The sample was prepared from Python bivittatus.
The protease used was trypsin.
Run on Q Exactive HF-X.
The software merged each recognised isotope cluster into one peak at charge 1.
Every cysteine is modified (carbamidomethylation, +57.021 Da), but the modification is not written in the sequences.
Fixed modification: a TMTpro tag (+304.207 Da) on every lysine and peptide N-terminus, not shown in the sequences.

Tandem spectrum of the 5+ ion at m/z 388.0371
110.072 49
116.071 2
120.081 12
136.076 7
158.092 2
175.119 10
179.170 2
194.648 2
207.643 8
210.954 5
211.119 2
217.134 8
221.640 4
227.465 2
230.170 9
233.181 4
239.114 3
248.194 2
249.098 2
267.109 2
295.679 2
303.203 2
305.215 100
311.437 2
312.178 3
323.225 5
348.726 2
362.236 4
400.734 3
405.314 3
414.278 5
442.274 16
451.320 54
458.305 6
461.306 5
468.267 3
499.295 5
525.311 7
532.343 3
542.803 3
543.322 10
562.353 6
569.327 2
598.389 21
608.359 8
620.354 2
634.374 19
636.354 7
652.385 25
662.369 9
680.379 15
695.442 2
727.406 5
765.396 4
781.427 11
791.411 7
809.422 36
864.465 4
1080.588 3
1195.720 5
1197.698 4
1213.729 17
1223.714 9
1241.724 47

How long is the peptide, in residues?
8 residues long.

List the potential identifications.
1. HTHEKPFK: 99%

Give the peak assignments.
110.072 = immonium H | 120.081 = immonium F | 211.119 = internal TH-CO | 221.640 = b1^2+ | 227.465 = b3^3+ | 239.114 = internal TH | 249.098 = internal HE-H2O | 267.109 = internal HE | 305.215 = cleaved tag | 414.278 = a1 | 442.274 = b1 | 451.320 = y1 | 525.311 = b2-H2O | 543.322 = b2 | 562.353 = internal EK | 598.389 = y2 | 652.385 = a3 | 662.369 = b3-H2O | 680.379 = b3 | 695.442 = y3 | 781.427 = a4 | 791.411 = b4-H2O | 809.422 = b4 | 1213.729 = a5 | 1223.714 = b5-H2O | 1241.724 = b5

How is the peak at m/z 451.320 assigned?
That peak, m/z 451.320, is y1: the last residue (K), charge 1+.